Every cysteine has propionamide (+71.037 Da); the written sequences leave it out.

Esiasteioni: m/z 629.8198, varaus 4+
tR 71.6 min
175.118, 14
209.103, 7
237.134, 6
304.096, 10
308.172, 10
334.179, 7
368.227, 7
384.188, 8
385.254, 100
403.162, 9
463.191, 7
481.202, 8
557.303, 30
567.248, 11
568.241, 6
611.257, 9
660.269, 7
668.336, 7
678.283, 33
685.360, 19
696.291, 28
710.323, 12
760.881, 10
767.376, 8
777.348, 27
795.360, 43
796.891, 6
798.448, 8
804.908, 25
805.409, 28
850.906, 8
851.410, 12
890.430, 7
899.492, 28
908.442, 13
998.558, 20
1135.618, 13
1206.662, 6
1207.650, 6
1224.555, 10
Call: EDVHSQVICEVAHVTLQGDPLR
Probability: 0.99
Next best: none
Mods: only the fixed ones
Molecular formula: C107H174N32O36S
Theoretical neutral mass: 2515.2489 Da
Precursor mass error: +0.5 ppm
Bond coverage: 13 of 21
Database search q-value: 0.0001
Order not fixed by the main ion series: E1-H4, S5-Q6, C9-V11, G18-D19, P20-L21
Annotation:
175.118 y1
209.103 int(AH)
237.134 int(VH)
304.096 int(CE)
308.172 int(VAH)
334.179 y6-H2O++
368.227 y3-NH3
385.254 y3
403.162 int(CEV)
463.191 b4-H2O
481.202 b4
557.303 y5
668.336 y6-NH3
678.283 b6-H2O
685.360 y6
696.291 b6
777.348 b7-H2O
795.360 b7
798.448 y7
804.908 y14++
805.409 y14++ 13C
850.906 b15-H2O++
851.410 b15-H2O++ 13C
890.430 b8-H2O
899.492 y8
908.442 b8
998.558 y9
1135.618 y10
1206.662 y11

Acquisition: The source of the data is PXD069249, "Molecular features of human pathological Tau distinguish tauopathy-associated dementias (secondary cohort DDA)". Species of origin: Homo sapiens. Conditions of this sample: material: brain tissue, Brodmann area 39; extract: sarkosyl-insoluble fraction; clinical group: progressive supranuclear palsy. Protease for the digest: trypsin. Instrument used: Q Exactive HF. Fragmentation used: HCD.